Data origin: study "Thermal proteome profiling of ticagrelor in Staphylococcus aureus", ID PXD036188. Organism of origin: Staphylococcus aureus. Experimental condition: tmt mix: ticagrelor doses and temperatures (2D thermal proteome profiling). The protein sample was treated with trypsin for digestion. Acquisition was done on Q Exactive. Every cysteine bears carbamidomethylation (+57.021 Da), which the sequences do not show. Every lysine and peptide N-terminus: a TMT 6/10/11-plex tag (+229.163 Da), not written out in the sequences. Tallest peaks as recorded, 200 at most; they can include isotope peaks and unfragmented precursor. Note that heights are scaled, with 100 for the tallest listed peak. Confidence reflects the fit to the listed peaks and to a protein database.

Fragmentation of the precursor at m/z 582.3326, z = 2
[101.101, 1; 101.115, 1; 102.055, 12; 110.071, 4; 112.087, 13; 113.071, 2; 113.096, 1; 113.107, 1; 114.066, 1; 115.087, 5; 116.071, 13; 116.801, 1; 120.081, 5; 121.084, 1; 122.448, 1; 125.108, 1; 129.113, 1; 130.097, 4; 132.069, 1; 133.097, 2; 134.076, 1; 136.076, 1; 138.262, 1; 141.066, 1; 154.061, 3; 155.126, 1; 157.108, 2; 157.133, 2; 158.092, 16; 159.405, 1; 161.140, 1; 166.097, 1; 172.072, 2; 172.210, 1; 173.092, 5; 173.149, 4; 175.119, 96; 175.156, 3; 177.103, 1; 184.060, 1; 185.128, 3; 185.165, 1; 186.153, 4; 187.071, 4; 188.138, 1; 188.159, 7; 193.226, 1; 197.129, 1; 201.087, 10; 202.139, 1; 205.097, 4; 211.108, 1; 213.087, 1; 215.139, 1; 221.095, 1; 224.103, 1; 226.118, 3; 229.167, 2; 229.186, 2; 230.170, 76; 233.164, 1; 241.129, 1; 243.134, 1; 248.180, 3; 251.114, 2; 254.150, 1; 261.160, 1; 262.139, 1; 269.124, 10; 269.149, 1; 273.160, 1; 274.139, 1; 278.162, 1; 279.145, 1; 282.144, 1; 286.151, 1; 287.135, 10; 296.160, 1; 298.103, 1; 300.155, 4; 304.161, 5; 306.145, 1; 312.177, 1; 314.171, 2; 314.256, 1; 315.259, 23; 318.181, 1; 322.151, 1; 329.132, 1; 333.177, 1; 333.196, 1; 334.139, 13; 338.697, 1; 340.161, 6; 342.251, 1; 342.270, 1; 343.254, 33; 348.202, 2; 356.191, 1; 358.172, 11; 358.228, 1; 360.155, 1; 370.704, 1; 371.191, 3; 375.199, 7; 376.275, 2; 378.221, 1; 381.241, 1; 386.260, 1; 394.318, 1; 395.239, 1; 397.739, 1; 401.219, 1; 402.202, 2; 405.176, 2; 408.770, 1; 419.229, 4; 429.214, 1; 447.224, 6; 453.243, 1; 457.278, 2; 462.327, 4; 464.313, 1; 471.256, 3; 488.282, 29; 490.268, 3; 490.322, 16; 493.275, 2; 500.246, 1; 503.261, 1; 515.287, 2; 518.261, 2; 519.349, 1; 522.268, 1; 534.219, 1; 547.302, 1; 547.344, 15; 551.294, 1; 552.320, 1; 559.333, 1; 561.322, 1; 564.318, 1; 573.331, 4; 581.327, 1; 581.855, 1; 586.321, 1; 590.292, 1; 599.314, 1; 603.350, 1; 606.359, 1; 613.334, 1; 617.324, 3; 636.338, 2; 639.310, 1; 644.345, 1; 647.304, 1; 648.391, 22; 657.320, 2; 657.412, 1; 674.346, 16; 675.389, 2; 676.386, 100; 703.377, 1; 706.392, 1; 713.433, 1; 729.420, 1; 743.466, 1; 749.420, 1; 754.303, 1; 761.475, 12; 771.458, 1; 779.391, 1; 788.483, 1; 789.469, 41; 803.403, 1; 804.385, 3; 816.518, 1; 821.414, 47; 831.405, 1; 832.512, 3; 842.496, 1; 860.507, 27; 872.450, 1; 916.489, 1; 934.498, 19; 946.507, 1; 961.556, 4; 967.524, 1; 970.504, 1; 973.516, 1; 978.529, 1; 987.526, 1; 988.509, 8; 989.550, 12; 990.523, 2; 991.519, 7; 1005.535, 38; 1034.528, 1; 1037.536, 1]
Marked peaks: 175.119 = y1 +R, 304.161 = y2 +E, 375.199 = y3 +A, 488.282 = y4 +I, 617.324 = y5 +E, 674.346 = y6 +G, 821.414 = y7 +F, 343.254 = b1 +L, 490.322 = b2 +F, 547.344 = b3 +G, 676.386 = b4 +E, 789.469 = b5 +I, 860.507 = b6 +A, 989.550 = b7 +E, 157.108 = y1-H2O, 158.092 = y1-NH3, 286.151 = y2-H2O, 287.135 = y2-NH3, 358.172 = y3-NH3, 471.256 = y4-NH3, 599.314 = y5-H2O, 657.320 = y6-NH3, 803.403 = y7-H2O, 804.385 = y7-NH3, 402.202 = y7-H2O++, 771.458 = b5-H2O, 842.496 = b6-H2O, 315.259 = a1, 462.327 = a2, 519.349 = a3, 648.391 = a4, 761.475 = a5, 832.512 = a6, 961.556 = a7, 573.331 = prec-H2O++, 157.133 = internal IA-CO, 173.092 = internal AE-CO, 177.103 = internal FG-CO, 185.128 = internal IA, 187.071 = internal GE, 201.087 = internal AE, 205.097 = internal FG, 215.139 = internal EI-CO, 243.134 = internal EI, 282.144 = internal GEI-H2O, 296.160 = internal EIA-H2O, 300.155 = internal GEI, 314.171 = internal EIA, 334.139 = internal FGE, 371.191 = internal GEIA, 447.224 = internal FGEI, 102.055 = imm E, 112.087 = imm R-NH3, 120.081 = imm F, 129.113 = imm R, 230.170 = whole tag, 121.084 = imm F iso1
Peptide call: LFGEIAER [99%]
PTMs: only the fixed ones; Monoisotopic mass: 1162.6549 Da; Mass error: -3.7 ppm; Backbone bonds with an ion: 7 of 7; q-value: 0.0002